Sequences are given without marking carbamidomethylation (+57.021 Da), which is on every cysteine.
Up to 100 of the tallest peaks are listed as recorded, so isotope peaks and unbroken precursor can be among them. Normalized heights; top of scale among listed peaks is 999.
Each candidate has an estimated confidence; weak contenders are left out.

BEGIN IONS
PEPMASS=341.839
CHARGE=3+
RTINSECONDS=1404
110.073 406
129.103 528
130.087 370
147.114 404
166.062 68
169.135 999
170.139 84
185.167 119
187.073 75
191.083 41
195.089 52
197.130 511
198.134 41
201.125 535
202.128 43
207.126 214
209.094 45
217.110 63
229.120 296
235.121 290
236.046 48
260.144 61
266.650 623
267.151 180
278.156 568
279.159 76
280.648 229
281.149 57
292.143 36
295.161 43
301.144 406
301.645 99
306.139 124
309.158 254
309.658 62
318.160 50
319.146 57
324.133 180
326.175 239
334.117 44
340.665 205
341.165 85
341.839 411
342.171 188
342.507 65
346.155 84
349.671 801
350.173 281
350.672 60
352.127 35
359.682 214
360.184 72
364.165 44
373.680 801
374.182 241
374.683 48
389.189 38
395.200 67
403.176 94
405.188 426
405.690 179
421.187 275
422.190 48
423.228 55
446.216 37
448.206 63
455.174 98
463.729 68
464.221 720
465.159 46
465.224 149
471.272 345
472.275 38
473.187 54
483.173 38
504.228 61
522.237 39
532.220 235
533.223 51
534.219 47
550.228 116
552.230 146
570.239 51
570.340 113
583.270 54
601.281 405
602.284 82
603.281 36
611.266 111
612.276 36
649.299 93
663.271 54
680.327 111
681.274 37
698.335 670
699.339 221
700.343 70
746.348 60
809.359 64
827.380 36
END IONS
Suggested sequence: PVEPHGEMK - almost certain, 99%
Modifications: none
Formula: C44H70N12O14S
Calculated monoisotopic mass: 1022.4855 Da
Bonds covered: 8 of 8
Neutral mass: 1022.495 Da
Assignments: 147.11 [y1]; 278.16 [y2]; 464.22 [y4]; 601.28 [y5]; 301.14 [y5²⁺]; 698.34 [y6]; 349.67 [y6²⁺]; 827.38 [y7]; 463.73 [y8²⁺]; 197.13 [b2]; 326.18 [b3]; 423.23 [b4]; 280.65 [b5²⁺]; 309.16 [b6²⁺]; 746.35 [b7]; 373.68 [b7²⁺]; 129.10 [y1-H2O]; 130.09 [y1-NH3]; 260.14 [y2-H2O]; 389.19 [y3-H2O]; 583.27 [y5-H2O]; 680.33 [y6-H2O]; 405.19 [y7-H2O²⁺]; 169.14 [a2]; 341.84 [precursor³⁺]; 187.07 [int GE]; 195.09 [int HG]; 201.13 [int VE-CO]; 207.13 [int PH-CO]; 229.12 [int VE]; 235.12 [int PH]; 292.14 [int PHG]; 324.13 [int HGE]; 346.16 [int EPH-H2O]; 364.17 [int EPH]; 421.19 [int EPHG]; 455.17 [int HGEM]; 552.23 [int PHGEM]; 110.07 [imm H]; 170.14 [a2+i]; 198.13 [b2+i]; 202.13 [int VE-CO+i]; 279.16 [y2+i]; 281.15 [b5²⁺+i]; 301.65 [y5²⁺+i]; 309.66 [b6²⁺+i]; 342.17 [precursor³⁺+i]; 342.51 [precursor³⁺+2i]; 350.17 [y6²⁺+i]; 350.67 [y6²⁺+2i]; 374.18 [b7²⁺+i]; 374.68 [b7²⁺+2i]; 405.69 [y7-H2O²⁺+i]; 422.19 [int EPHG+i]; 465.22 [y4+i]; 602.28 [y5+i]; 603.28 [y5+2i]; 699.34 [y6+i]; 700.34 [y6+2i]

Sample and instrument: This one is from Homo sapiens. Fragmentation = HCD.